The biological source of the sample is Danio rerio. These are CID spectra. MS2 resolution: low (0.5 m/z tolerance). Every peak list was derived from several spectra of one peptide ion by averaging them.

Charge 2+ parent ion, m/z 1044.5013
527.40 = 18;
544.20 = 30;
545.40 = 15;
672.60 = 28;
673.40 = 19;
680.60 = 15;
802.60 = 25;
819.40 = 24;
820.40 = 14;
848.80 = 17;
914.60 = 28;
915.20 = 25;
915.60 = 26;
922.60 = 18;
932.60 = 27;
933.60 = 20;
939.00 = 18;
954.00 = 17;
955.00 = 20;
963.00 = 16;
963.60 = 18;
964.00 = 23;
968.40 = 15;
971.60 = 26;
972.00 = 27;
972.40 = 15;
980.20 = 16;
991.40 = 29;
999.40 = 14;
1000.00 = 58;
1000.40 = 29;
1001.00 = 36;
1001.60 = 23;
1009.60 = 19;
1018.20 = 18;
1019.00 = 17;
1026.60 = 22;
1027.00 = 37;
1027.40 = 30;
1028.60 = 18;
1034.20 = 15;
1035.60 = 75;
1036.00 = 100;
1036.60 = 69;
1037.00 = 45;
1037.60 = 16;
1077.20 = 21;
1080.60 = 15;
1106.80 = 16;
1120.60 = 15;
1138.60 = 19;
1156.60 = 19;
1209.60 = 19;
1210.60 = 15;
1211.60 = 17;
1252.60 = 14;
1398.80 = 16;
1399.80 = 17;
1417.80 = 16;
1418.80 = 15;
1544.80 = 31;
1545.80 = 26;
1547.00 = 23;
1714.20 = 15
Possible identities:
* SLIETATYNYIM(ox)KPADNGA - 99%
Theoretical neutral mass: 2086.9881 Da | Cleavages seen: 5 of 18
Fragment annotation:
1035.60  p-H2O 2+
1000.00  b18 2+
1544.80  y14 or b13
544.20  y6 or b5
914.60  b16 2+ or y9-H2O
672.60  y7
932.60  y9
819.40  y8
933.60  y9 iso1
1209.60  y11
1138.60  b10-H2O
1156.60  b10
1398.80  b12-H2O
1210.60  y11 iso1
1252.60  b11-NH3
820.40  y8 iso1